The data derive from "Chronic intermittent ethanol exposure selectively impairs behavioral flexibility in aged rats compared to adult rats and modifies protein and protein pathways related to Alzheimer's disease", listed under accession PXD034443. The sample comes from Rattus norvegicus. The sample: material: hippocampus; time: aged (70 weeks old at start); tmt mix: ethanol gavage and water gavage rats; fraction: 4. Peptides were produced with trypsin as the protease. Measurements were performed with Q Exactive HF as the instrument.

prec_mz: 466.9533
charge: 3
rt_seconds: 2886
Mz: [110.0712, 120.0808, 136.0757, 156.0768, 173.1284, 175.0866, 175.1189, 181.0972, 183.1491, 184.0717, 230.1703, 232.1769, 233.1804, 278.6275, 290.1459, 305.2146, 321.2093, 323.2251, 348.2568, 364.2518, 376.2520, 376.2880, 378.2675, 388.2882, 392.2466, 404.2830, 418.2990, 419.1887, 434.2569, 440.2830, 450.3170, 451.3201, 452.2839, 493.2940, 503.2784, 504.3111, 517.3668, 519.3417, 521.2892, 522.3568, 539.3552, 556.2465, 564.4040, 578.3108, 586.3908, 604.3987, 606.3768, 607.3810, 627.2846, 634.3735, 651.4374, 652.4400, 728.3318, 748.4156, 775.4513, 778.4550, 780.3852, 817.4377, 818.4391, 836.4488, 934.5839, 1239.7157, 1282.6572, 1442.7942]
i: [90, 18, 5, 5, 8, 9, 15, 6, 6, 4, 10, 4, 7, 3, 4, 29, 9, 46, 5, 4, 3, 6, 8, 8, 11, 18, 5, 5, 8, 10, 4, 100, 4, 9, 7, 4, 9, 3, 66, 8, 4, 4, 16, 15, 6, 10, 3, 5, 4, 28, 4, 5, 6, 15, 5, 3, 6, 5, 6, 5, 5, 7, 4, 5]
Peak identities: 451.32: y1+ +K(tmtpro); 564.40: y2+ +L; 651.44: y3+ +S; 504.31: y6++ +EIN; 392.25: b1+ +(tmtpro)-S; 521.29: b2+ +E; 634.37: b3+ +I; 748.42: b4+ +N; 503.28: b2-H2O+; 817.44: b5-H2O+; 364.25: a1+; 493.29: a2+; 606.38: a3+; 305.21: intact tag
What it could be:
#1 (tmtpro)-SEINSLK(tmtpro): 0.99
Mods: a TMTpro tag on the N-terminus and a TMTpro tag on K7 | Molecular formula: C49[13C]14H109N11[15N]4O19 | Theoretical neutral mass: 1397.8375 Da | Precursor error: +0.4 ppm | Matched intensity: 40% | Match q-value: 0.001 | Species: Rattus norvegicus